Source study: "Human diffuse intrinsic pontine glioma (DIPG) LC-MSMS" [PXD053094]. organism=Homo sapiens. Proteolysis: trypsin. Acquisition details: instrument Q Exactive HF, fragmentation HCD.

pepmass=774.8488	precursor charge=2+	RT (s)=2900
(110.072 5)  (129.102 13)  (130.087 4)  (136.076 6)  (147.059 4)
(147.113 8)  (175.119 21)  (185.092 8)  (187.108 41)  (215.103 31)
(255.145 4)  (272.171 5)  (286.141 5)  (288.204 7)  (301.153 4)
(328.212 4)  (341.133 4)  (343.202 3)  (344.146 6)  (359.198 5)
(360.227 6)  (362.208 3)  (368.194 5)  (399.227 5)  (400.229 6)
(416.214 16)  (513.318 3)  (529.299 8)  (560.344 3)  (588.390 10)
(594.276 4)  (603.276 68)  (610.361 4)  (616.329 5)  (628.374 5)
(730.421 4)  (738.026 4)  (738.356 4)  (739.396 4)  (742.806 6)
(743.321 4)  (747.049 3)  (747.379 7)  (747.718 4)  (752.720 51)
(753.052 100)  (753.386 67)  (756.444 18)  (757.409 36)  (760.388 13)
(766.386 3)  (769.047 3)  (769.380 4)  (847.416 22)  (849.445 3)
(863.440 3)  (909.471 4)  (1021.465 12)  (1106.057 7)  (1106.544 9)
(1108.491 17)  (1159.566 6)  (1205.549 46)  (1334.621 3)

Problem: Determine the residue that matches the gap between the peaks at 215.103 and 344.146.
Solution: Peak-to-peak difference 129.043; matches glutamate (E), residue mass 129.043.

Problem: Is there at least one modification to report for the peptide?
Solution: Yes, record propionamide on C6.

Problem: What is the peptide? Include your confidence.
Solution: DVEPSC(pam)SGSSLGPDK
Confidence in the match: 90%

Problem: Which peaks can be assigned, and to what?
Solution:
m/z 129.102: y1-H2O
m/z 130.087: y1-NH3
m/z 147.113: y1
m/z 187.108: a2
m/z 215.103: b2
m/z 344.146: b3
m/z 359.198: y3
m/z 416.214: y4
m/z 529.299: y5
m/z 594.276: y12-H2O^2+
m/z 603.276: y12^2+
m/z 616.329: y6
m/z 760.388: y8
m/z 847.416: y9
m/z 1021.465: y10
m/z 1108.491: y11
m/z 1205.549: y12

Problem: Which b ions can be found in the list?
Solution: b2 and b3.

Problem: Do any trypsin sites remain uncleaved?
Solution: None were missed.

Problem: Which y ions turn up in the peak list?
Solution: y1, y3, y4, y5, y6, y8, y9, y10, y11 and y12.